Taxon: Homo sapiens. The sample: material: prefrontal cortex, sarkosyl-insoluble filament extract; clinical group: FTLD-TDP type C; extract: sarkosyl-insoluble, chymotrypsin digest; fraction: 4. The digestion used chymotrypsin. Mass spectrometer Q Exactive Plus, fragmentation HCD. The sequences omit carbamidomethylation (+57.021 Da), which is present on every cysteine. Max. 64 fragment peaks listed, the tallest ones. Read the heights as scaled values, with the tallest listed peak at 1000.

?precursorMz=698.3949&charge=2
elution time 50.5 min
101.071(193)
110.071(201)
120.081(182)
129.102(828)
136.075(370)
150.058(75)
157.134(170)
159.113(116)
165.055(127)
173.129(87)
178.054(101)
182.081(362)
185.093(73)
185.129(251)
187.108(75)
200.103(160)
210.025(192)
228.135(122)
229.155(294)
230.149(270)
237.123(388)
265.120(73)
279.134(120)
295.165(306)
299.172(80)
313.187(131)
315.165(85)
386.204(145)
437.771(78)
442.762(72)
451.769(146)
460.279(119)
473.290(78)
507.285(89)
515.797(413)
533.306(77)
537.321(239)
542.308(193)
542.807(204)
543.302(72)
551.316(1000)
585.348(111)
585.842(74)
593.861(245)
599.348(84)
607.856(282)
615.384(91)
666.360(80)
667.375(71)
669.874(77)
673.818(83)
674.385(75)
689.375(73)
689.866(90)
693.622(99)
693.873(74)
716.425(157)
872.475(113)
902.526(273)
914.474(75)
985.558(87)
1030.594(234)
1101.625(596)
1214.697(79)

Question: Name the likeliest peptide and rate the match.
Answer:
1. TKKGSITSVQAIY - confident

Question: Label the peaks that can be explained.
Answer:
y1: 182.081
y2: 295.165
b2: 230.149
b6: 615.384
b7: 716.425
b9: 902.526
b9 2+: 451.769
b10: 1030.594
b10 2+: 515.797
b11: 1101.625
b11 2+: 551.316
b12: 1214.697
b12 2+: 607.856
b9-H2O 2+: 442.762
b10-NH3 2+: 507.285
b11-H2O 2+: 542.308
b11-NH3 2+: 542.807
b12-NH3 2+: 599.348
int. AI-CO: 157.134
int. SV-CO: 159.113
int. AI: 185.129
int. SV: 187.108
int. QA: 200.103
int. VQ: 228.135
int. VQA: 299.172
int. QAI: 313.187
int. SVQ: 315.165
int. SVQA: 386.204
immonium Q: 101.071
immonium Y: 136.075

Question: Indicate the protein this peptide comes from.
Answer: ATP synthase F(1) complex subunit beta, mitochondrial (ATP5F1B, P06576), residues 349 to 361.

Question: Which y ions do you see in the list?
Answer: y1 and y2.